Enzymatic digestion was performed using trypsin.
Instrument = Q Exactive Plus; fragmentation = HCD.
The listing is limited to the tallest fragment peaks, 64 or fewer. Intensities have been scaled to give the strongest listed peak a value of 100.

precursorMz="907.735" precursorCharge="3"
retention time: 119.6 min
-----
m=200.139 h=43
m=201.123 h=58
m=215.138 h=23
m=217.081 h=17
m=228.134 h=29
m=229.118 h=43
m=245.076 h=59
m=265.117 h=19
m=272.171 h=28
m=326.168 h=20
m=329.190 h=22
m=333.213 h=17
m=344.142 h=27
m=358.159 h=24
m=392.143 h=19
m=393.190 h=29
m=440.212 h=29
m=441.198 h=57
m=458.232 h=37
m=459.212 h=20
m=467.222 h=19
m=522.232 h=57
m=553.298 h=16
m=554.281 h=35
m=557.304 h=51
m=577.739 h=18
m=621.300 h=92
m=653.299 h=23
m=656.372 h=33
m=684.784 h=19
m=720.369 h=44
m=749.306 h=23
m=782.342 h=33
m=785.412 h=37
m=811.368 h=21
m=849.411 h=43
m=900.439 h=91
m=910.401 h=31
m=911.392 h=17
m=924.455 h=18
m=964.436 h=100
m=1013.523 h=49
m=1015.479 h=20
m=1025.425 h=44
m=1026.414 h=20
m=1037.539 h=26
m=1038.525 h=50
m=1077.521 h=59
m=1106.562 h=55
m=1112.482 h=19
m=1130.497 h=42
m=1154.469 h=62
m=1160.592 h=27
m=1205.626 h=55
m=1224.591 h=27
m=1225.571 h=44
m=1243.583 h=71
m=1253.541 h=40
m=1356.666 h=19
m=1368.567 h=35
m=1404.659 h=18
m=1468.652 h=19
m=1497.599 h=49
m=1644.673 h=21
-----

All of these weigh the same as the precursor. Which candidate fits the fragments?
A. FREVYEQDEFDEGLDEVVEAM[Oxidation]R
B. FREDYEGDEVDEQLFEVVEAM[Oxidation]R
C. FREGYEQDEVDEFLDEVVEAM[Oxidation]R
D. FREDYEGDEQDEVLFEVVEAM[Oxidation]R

C - FREGYEQDEVDEFLDEVVEAM[Oxidation]R. b and y ion matches: 8 for A, 5 for B, 21 for C and 5 for D.

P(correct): 99%
Peaks accounted for: 329.190 [y3-CH4SO]; 344.142 [internal DEV]; 358.159 [internal LDE]; 392.143 [internal DEF]; 393.190 [y3]; 458.232 [y4-CH4SO]; 522.232 [y4]; 557.304 [y5-CH4SO]; 577.739 [b9(2+)]; 621.300 [y5]; 653.299 [b5]; 656.372 [y6-CH4SO]; 684.784 [b11(2+)]; 720.369 [y6]; 749.306 [b12(2+)]; 782.342 [b6]; 785.412 [y7-CH4SO]; 849.411 [y7]; 900.439 [y8-CH4SO]; 910.401 [b7]; 964.436 [y8]; 1013.523 [y9-CH4SO]; 1025.425 [b8]; 1077.521 [y9]; 1154.469 [b9]; 1160.592 [y10-CH4SO]; 1224.591 [y10]; 1253.541 [b10]; 1368.567 [b11]; 1404.659 [y12-CH4SO]; 1468.652 [y12]; 1497.599 [b12]; 1644.673 [b13]